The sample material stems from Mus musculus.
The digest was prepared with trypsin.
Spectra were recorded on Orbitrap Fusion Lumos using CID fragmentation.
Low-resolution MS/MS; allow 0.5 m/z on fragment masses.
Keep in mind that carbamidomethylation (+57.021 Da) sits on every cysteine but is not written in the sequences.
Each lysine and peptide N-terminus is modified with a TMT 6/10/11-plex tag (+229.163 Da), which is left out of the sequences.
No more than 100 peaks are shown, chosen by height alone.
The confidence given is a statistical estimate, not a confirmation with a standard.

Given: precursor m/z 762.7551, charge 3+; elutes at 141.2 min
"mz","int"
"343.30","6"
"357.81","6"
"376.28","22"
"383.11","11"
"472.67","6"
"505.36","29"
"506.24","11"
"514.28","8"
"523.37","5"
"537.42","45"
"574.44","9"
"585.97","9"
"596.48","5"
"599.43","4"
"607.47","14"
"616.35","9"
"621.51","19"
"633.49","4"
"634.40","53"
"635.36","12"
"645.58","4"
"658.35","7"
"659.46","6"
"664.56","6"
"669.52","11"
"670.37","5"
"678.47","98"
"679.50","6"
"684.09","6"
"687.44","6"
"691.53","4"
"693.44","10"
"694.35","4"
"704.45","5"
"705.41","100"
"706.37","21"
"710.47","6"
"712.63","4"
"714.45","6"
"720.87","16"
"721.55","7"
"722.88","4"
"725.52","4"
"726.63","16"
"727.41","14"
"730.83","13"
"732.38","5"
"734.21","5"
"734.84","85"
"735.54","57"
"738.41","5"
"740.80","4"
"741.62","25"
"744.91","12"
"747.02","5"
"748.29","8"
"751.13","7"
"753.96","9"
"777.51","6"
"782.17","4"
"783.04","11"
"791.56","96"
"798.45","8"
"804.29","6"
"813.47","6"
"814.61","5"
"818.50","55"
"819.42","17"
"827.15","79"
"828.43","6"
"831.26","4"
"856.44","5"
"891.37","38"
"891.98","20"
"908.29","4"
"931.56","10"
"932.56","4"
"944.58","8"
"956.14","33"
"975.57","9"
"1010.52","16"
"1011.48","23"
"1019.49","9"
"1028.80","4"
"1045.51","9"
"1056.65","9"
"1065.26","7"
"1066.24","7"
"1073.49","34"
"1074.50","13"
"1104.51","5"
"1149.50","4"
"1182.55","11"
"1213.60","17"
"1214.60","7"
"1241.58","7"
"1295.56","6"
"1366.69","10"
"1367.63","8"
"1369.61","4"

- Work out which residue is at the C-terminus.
  That is lysine (K).

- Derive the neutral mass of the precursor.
  A neutral mass of 2285.243 Da follows from (m/z − 1.00728) × 3.

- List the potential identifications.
  RAAGEVMEPANLLAEEK (99%)

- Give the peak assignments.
  376.28 -> y1 +K, 505.36 -> y2 +E, 634.40 -> y3 +E, 705.41 -> y4 +A, 818.50 -> y5 +L, 931.56 -> y6 +L, 1045.51 -> y7 +N, 523.37 -> y7^2, 607.47 -> y9^2 +PA, 714.45 -> b5, 357.81 -> b5^2, 813.47 -> b6 +V, 944.58 -> b7 +M, 1073.49 -> b8 +E, 537.42 -> b8^2, 585.97 -> b9^2 +P, 1241.58 -> b10 +A, 621.51 -> b10^2, 678.47 -> b11^2 +N, 734.84 -> b12^2 +L, 791.56 -> b13^2 +L, 827.15 -> b14^2 +A, 891.37 -> b15^2 +E, 956.14 -> b16^2 +E, 616.35 -> y3-H2O, 687.44 -> y4-H2O, 669.52 -> b11-H2O^2, 506.24 -> y2 13C, 635.36 -> y3 13C, 706.37 -> y4 13C, 819.42 -> y5 13C, 932.56 -> y6 13C, 1074.50 -> b8 13C

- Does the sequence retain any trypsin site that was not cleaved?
  1, namely after R1.